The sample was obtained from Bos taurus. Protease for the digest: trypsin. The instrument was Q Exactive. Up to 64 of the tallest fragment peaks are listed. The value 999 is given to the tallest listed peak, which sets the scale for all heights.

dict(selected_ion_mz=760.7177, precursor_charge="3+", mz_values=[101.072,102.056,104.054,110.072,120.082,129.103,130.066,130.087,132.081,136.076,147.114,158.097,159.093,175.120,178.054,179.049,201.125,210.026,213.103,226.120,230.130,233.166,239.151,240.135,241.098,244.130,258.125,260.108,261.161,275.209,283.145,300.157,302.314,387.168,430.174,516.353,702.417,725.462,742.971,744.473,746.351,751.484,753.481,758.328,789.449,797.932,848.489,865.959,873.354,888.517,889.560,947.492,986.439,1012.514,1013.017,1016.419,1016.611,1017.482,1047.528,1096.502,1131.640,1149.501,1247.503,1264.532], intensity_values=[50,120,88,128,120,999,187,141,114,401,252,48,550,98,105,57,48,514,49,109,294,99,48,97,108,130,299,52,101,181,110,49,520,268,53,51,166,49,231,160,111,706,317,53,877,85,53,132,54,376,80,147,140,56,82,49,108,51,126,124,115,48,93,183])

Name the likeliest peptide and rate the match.
WAEYHADIYDKVSGEIQKK
Match confidence: 99%

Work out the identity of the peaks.
147.114 -> y1, 275.209 -> y2, 516.353 -> y4, 702.417 -> y6, 789.449 -> y7, 888.517 -> y8, 1016.611 -> y9, 1131.640 -> y10, 865.959 -> y15++, 947.492 -> y16++, 1047.528 -> y18++, 258.125 -> b2, 387.168 -> b3, 758.328 -> b6, 873.354 -> b7, 986.439 -> b8, 1149.501 -> b9, 1264.532 -> b10, 746.351 -> b12++, 129.103 -> y1-H2O, 130.087 -> y1-NH3, 230.130 -> a2, 244.130 -> int. DK, 300.157 -> int. ADI, 430.174 -> int. EYH, 101.072 -> Q immonium, 102.056 -> E immonium, 110.072 -> H immonium, 136.076 -> Y immonium, 159.093 -> W immonium

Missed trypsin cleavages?
n = 2; after K11 and K18.

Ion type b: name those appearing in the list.
b2, b3, b6, b7, b8, b9, b10 and b12.

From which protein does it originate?
14 kDa phosphohistidine phosphatase (PHPT1, Q32PA4), residues 49 to 67.

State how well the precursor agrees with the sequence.
The computed m/z is 760.7147; the error is therefore +4.0 ppm.